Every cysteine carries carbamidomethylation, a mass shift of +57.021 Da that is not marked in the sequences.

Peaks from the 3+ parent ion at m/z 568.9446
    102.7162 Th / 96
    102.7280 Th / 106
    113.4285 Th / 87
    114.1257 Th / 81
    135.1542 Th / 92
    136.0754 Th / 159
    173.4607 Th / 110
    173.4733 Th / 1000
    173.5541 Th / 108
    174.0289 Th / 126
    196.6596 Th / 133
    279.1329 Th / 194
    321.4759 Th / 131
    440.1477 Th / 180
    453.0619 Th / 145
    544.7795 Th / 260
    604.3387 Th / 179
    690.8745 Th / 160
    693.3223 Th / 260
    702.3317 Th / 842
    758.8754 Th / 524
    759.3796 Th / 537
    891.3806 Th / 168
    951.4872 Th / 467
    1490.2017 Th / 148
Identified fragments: 951.49 (y_9); 544.78 (y_10++ +H); 702.33 (y_13++ +ADE); 758.88 (y_14++ +I); 693.32 (y_13-H2O++); 136.08 (immonium Y); 759.38 (y_14++ iso1)
Putative peptide: STIADEHGLDASGIYR
Est. probability: 90%
Mods: none
Share of listed intensity explained: 48%
Species: Schizosaccharomyces japonicus
Precursor neutral mass: 1703.812 Da
Cleavage: one end was not made by the enzyme
Order not fixed by the main ion series: S1-T2, A4-E6, G8-R16

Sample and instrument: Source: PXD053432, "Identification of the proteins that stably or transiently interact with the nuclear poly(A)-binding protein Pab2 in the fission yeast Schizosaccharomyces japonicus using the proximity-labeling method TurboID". Biological source: Schizosaccharomyces japonicus. Recorded for this sample: material: vegetative cells; genotype: parental strain (untagged); treatment: no bait (parental control); extract: streptavidin enrichment of biotinylated proteins. The proteins were cleaved with trypsin. Fragmentation was carried out by HCD, with Orbitrap Fusion as the instrument.